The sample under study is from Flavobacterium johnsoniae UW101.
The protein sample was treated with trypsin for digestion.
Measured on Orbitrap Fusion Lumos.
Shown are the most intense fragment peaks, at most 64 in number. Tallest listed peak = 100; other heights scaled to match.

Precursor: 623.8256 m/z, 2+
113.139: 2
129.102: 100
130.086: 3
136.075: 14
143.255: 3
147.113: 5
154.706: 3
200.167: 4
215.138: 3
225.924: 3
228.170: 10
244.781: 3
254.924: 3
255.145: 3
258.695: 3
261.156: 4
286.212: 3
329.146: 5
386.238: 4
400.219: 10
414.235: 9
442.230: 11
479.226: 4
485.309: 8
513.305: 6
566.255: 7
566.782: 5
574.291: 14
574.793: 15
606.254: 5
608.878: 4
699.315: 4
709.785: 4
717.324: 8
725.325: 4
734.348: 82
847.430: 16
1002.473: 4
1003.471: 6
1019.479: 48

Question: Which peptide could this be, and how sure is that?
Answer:
- VKGDIPASW(diox)NK [very likely, 90%]

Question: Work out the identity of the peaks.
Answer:
129.10 y1-H2O
734.35 y6
1019.48 y9
847.43 y7
574.79 y10++ isotope
574.29 y10++
400.22 b4
228.17 b2
414.24 KGDI internal
485.31 a5
717.32 y6-NH3
566.26 y4
513.31 b5
147.11 y1
261.16 y2
479.23 y3
130.09 y1-NH3

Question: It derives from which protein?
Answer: Leucine-rich repeat-containing protein, typical subtype (Fjoh_3247, A5FEV4), residues 767 to 777.

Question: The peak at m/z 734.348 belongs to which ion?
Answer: Ion: y6. m/z: 734.348. Corresponds to the last 6 residues (PASWNK), charge 1+.